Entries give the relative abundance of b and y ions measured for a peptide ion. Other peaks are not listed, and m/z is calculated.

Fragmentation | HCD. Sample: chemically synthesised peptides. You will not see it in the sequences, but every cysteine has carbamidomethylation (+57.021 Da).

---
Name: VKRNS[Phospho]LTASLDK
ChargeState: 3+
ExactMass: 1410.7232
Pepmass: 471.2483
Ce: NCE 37
mass: [147.113, 249.661, 262.140, 267.150, 375.224, 384.272, 462.256, 498.315, 533.293, 592.787, 634.341, 656.835, 747.425]
rel: [79.98, 2.00, 100.00, 2.00, 30.00, 5.00, 66.99, 14.00, 60.01, 2.00, 48.00, 5.00, 4.00]
ion: ["y1", "b4++", "y2", "y5++", "y3", "b3", "y4", "b4", "y5", "y10++", "y6", "y11++", "y7"]

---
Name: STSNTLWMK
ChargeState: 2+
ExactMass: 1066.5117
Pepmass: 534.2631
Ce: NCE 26
mass: [147.113, 189.087, 278.153, 464.233, 490.747, 577.317, 678.364, 792.407, 879.439, 921.413, 980.487]
rel: [12.30, 35.38, 16.92, 20.00, 6.15, 12.30, 18.46, 23.07, 100.00, 6.15, 1.54]
ion: ["y1", "b2", "y2", "y3", "y8++", "y4", "y5", "y6", "y7", "b8", "y8"]

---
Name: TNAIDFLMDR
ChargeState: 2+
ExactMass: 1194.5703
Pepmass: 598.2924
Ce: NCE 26
mass: [175.119, 216.098, 287.135, 290.146, 400.219, 421.186, 490.747, 515.246, 534.270, 681.339, 796.366, 909.450, 980.487, 1094.530]
rel: [6.00, 50.00, 54.98, 5.00, 8.00, 11.00, 2.00, 3.00, 13.00, 27.00, 100.00, 49.00, 54.00, 2.00]
ion: ["y1", "b2", "b3", "y2", "b4", "y3", "y8++", "b5", "y4", "y5", "y6", "y7", "y8", "y9"]

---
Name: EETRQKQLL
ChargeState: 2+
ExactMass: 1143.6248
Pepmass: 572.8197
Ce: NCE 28
mass: [132.102, 245.186, 259.092, 373.245, 386.701, 443.777, 450.730, 501.340, 507.272, 508.298, 629.398, 644.300, 772.395, 785.499, 886.547, 900.453, 1013.537]
rel: [9.00, 32.01, 9.00, 8.00, 3.00, 30.00, 68.02, 4.00, 100.00, 12.00, 2.00, 12.00, 62.99, 3.00, 12.00, 37.99, 2.00]
ion: ["y1", "y2", "b2", "y3", "b6++", "y7++", "b7++", "y4", "b8++", "y8++", "y5", "b5", "b6", "y6", "y7", "b7", "b8"]

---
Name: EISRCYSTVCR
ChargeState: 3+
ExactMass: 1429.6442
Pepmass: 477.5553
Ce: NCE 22
mass: [175.119, 217.613, 243.134, 268.136, 311.652, 335.150, 393.184, 405.184, 434.218, 448.700, 473.199, 535.266, 551.250, 594.766, 622.298, 646.298, 651.308, 785.361, 809.361, 896.393]
rel: [4.00, 5.00, 6.00, 10.00, 8.00, 26.00, 2.00, 1.00, 45.00, 2.00, 2.00, 77.98, 10.00, 100.00, 75.98, 2.00, 5.00, 4.00, 2.00, 1.00]
ion: ["y1", "y3++", "b2", "y4++", "y5++", "y2", "y6++", "b6++", "y3", "b7++", "y7++", "y4", "y8++", "y9++", "y5", "b5", "y10++", "y6", "b6", "b7"]

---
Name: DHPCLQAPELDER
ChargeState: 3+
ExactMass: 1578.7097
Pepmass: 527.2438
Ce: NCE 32
mass: [175.119, 253.093, 255.592, 304.162, 312.134, 350.146, 376.163, 379.688, 411.682, 415.206, 419.188, 510.177, 532.273, 623.261, 661.315, 751.319, 758.368, 822.356, 829.405, 957.464, 1048.452]
rel: [11.00, 12.00, 2.00, 54.00, 7.00, 2.00, 12.00, 74.02, 4.00, 3.00, 10.00, 33.01, 32.01, 31.01, 29.00, 37.01, 100.00, 22.00, 18.99, 2.00, 1.00]
ion: ["y1", "b2", "b4++", "y2", "b5++", "b3", "b6++", "y6++", "b7++", "y7++", "y3", "b4", "y4", "b5", "y5", "b6", "y6", "b7", "y7", "y8", "b9"]

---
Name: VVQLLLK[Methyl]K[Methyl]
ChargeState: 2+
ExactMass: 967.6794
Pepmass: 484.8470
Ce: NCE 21
mass: [161.128, 199.144, 327.203, 385.779, 435.313, 440.287, 529.407, 553.371, 642.491, 666.455, 770.550]
rel: [52.00, 34.01, 23.00, 100.00, 29.00, 14.00, 35.01, 16.00, 35.01, 29.00, 75.98]
ion: ["y1", "b2", "b3", "y6++", "y7++", "b4", "y4", "b5", "y5", "b6", "y6"]

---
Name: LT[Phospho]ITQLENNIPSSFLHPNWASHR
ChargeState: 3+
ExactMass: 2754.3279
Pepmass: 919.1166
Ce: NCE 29
mass: [175.119, 295.105, 312.178, 399.210, 434.215, 470.247, 502.744, 509.237, 559.286, 632.820, 637.296, 656.326, 676.336, 719.852, 750.380, 768.379, 770.369, 824.921, 867.422, 881.942, 938.964, 993.490, 1003.485, 1004.481, 1060.027, 1107.508, 1117.565, 1124.056, 1174.580, 1222.586, 1231.122, 1264.633, 1351.665, 1438.698, 1535.750]
rel: [5.00, 4.00, 1.00, 2.00, 3.00, 2.00, 5.00, 2.00, 1.00, 2.00, 2.00, 2.00, 2.00, 3.00, 4.00, 100.00, 2.00, 15.00, 48.00, 12.00, 34.01, 2.00, 52.00, 38.99, 37.99, 3.00, 4.00, 15.00, 26.00, 1.00, 4.00, 2.00, 1.00, 1.00, 14.00]
ion: ["y1", "b2", "y2", "y3", "y7++", "y4", "y8++", "b4", "y9++", "y10++", "b5", "y5", "y11++", "y12++", "b6", "y13++", "y6", "y14++", "y7", "y15++", "y16++", "b17++", "y17++", "y8", "y18++", "b9", "y9", "y19++", "y20++", "b21++", "y21++", "y10", "y11", "y12", "y13"]

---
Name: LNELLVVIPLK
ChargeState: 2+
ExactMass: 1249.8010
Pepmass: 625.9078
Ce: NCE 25
mass: [147.113, 228.134, 260.197, 357.177, 357.250, 470.261, 470.334, 512.344, 569.402, 583.345, 668.471, 682.413, 781.555, 894.639, 1023.681, 1137.724]
rel: [5.00, 50.98, 1.00, 68.02, 68.99, 45.00, 36.01, 1.00, 42.99, 20.00, 89.01, 15.00, 100.00, 45.00, 54.00, 10.00]
ion: ["y1", "b2", "y2", "b3", "y3", "b4", "y4", "y9++", "y5", "b5", "y6", "b6", "y7", "y8", "y9", "y10"]

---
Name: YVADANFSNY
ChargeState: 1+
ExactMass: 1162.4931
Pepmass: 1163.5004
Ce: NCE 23
mass: [263.139, 296.124, 334.176, 383.156, 449.203, 520.240, 530.225, 634.283, 644.267, 715.305, 781.352, 830.332, 868.384, 901.369, 982.427, 1000.437]
rel: [4.00, 5.00, 2.00, 8.00, 10.00, 16.00, 11.00, 52.00, 39.99, 17.00, 100.00, 18.01, 42.99, 50.00, 49.00, 4.00]
ion: ["b2", "y2", "b3", "y3", "b4", "b5", "y4", "b6", "y5", "y6", "b7", "y7", "b8", "y8", "b9", "y9"]